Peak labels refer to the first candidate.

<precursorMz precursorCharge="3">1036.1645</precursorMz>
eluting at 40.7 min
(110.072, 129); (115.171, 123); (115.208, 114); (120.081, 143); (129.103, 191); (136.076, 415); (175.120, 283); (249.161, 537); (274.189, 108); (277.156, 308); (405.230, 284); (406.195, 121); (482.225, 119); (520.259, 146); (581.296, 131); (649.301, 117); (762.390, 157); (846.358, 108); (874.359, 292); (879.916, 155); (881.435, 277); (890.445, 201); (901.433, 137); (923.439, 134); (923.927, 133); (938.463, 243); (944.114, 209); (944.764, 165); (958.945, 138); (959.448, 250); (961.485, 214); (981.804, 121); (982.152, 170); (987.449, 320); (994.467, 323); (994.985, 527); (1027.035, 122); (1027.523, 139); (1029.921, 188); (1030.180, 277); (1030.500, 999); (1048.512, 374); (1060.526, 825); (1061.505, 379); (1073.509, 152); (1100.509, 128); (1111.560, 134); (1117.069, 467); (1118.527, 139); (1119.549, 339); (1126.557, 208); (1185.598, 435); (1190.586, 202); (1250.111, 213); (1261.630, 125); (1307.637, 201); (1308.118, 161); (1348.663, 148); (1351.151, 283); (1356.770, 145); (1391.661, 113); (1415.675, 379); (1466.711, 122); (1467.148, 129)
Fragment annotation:
- immonium H, 110.072
- immonium Y, 136.076
- y1, 175.120
- a2, 249.161
- y2, 274.189
- b2, 277.156
- y3, 405.230
- b3, 406.195
- y4, 520.259
- y5, 649.301
- y6, 762.390
- b7, 874.359
- b15²⁺, 879.916
- y17²⁺, 881.435
- y7, 890.445
- b16²⁺, 923.439
- y26³⁺, 944.114
- b17²⁺, 958.945
- a8, 959.448
- y8, 961.485
- y27³⁺, 981.804
- b8, 987.449
- b18²⁺, 994.467
- y19²⁺, 994.985
- p-H2O³⁺, 1030.180
- p-NH3³⁺, 1030.500
- y9, 1048.512
- y20²⁺, 1060.526
- b20²⁺, 1073.509
- b21-NH3²⁺, 1100.509
- y21²⁺, 1117.069
- y10, 1119.549
- y22²⁺, 1185.598
- y11, 1190.586
- y23²⁺, 1250.111
- y12, 1261.630
- y24²⁺, 1307.637
- y13, 1348.663
- y25²⁺, 1351.151
- y26²⁺, 1415.675
- b27²⁺, 1466.711
Leading candidate: YLESDEHIMNLGREASAAASAQLEDMVR
Confidence in the match: 99%
Modified residues: none; Formula: C129H208N38O47S2; Intensity explained: 76%; Backbone bonds with an ion: 23 of 27; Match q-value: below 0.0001; Species: Nitratidesulfovibrio vulgaris; Precursor neutral mass: 3105.472 Da; Residues whose order the peaks leave open: N10-L11, G12-A15

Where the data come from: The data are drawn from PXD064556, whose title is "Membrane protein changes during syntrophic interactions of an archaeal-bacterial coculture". The study covers Nitratidesulfovibrio vulgaris str. Hildenborough and Methanococcus maripaludis S2. Recorded for this sample: material: whole cells; medium: CCMA medium, anaerobic, 37 °C; time: stationary phase. The proteins underwent trypsin digestion. MS/MS on Orbitrap Exploris 480, fragmentation by HCD.